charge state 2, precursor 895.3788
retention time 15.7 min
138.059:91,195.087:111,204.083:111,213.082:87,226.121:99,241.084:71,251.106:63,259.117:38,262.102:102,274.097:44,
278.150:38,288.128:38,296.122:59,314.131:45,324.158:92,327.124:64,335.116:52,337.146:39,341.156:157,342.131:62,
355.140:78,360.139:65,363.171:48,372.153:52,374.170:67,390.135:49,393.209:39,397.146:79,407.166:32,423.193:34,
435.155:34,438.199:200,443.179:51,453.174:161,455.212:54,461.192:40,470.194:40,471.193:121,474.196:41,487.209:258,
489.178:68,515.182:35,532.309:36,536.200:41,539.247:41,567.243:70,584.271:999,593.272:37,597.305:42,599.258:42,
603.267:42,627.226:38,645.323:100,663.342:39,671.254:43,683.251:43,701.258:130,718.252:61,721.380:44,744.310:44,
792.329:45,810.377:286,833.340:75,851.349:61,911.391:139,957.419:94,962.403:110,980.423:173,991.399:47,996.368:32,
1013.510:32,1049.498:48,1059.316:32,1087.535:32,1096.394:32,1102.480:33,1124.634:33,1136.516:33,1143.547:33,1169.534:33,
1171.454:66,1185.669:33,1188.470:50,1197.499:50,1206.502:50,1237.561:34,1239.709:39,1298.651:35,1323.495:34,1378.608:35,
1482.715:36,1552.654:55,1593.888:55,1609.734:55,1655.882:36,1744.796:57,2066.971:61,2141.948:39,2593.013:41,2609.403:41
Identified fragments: 262.10 [y2]; 487.21 [y4]; 584.27 [y5]; 810.38 [y7]; 957.42 [y8]; 489.18 [b4]; 1206.50 [b10]; 372.15 [y3-H2O]; 470.19 [y4-NH3]; 567.24 [y5-NH3]; 241.08 [b2-H2O]; 701.26 [b6-H2O]; 1188.47 [b10-H2O]; 360.14 [a3]; 374.17 [int(FPE)]; 438.20 [int(PPQD)]
Peptide: EEETETNFPEPPQDQ (prob. 85%)
Molecular formula: C75H108N18O33 | Error: +5.8 ppm | From protein: B-lymphocyte antigen CD20 (MS4A1, P11836) | Precursor neutral mass: 1788.743 Da | Residues whose order the peaks leave open: E1-T4, E5-N7, P9-E10, P12-Q13, D14-Q15

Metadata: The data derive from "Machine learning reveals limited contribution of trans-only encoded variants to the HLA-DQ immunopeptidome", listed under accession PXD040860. Sample from Homo sapiens. No protease was used to prepare these peptides. MS instrument: TripleTOF 5600.